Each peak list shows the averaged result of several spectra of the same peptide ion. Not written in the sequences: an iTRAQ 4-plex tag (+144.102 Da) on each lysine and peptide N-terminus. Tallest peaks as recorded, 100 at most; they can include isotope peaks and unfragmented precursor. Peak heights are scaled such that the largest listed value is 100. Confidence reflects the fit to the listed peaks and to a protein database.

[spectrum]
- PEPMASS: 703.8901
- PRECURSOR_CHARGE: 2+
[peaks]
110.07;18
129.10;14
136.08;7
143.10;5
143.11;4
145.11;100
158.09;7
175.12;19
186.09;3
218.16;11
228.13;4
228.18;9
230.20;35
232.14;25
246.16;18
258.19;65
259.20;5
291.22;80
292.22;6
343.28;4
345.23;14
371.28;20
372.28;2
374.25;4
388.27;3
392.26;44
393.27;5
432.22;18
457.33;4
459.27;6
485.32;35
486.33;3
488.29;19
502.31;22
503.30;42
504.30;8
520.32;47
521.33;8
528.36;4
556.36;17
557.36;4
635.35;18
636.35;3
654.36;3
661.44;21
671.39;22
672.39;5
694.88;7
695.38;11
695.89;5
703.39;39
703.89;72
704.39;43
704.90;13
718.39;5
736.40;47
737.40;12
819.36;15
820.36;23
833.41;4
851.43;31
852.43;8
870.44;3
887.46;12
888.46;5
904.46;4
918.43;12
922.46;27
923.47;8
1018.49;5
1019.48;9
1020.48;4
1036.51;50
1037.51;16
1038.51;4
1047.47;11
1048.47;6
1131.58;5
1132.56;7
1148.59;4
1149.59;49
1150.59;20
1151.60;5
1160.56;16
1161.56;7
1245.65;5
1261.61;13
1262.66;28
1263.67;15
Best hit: IINADTDQTK, 99%
Molecular formula: C54[13C]6H103N15[15N]2O21
Bonds covered: 9 of 9
Marked peaks: 145.11 = whole tag, 291.22 = y1, 703.89 = p 2+, 258.19 = b1, 1036.51 = y8, 1149.59 = y9, 736.40 = y5, 520.32 = y3, 392.26 = y2, 704.39 = p 2+ M+1, 503.30 = y3-NH3, 485.32 = b3, 230.20 = a1, 851.43 = y6, 922.46 = y7, 671.39 = b5, 502.31 = y3-H2O, 371.28 = b2, 1150.59 = y9 M+1, 635.35 = y4, 556.36 = b4, 1037.51 = y8 M+1, 704.90 = p 2+ M+2, 737.40 = y5 M+1, 887.46 = b7, 695.38 = p-NH3 2+, 1019.48 = y8-NH3, 923.47 = y7 M+1, 521.33 = y3 M+1, 852.43 = y6 M+1, 504.30 = y3-NH3 M+1, 694.88 = p-H2O 2+, 1132.56 = y9-NH3, 158.09 = int(NA-CO), 292.22 = y1 M+1, 1131.58 = y9-H2O, 695.89 = p-NH3 2+ M+1, 1018.49 = y8-H2O, 1151.60 = y9 M+2, 259.20 = b1 M+1, 718.39 = y5-H2O, 393.27 = y2 M+1, 888.46 = b7 M+1, 672.39 = b5 M+1, 457.33 = a3, 557.36 = b4 M+1, 374.25 = y2-H2O, 1020.48 = y8-NH3 M+1, 528.36 = a4, 1038.51 = y8 M+2, 228.13 = int(IN), 343.28 = a2, 833.41 = y6-H2O, 486.33 = b3 M+1, 186.09 = int(NA), 870.44 = b7-NH3, 654.36 = b5-NH3, 636.35 = y4 M+1, 372.28 = b2 M+1

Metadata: This one is from Plasmodium falciparum. How were the ions fragmented? By HCD.